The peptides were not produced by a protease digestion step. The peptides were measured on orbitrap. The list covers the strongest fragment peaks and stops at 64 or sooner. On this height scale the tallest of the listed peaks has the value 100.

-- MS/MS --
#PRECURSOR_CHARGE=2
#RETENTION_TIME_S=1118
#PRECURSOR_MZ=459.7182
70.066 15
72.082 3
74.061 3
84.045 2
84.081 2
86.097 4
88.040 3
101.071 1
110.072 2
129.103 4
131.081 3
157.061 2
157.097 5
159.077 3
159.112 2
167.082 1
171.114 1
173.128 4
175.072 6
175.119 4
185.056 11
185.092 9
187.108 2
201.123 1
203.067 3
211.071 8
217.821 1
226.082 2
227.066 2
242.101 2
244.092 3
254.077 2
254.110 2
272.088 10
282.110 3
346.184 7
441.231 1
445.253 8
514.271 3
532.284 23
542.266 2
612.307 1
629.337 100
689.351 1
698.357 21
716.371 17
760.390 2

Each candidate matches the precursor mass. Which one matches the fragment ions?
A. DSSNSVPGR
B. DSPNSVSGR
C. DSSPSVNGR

Candidate C, DSSPSVNGR.

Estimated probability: 0.99
Fragment ions: y6 at 629.337, y5 at 532.284, y7-H2O at 698.357, y7 at 716.371, Imm-P at 70.066, b2-H2O at 185.056, b3-H2O at 272.088, int(SP) at 185.092, y4 at 445.253, y3 at 346.184, a2 at 175.072, int(SP-CO) at 157.097, y1 at 175.119, b2 at 203.067, y5-H2O at 514.271, a1 at 88.040, Imm-V at 72.082, int(SV-CO) at 159.112, int(SV) at 187.108, y6-NH3 at 612.307, int(SP-H2O) at 167.082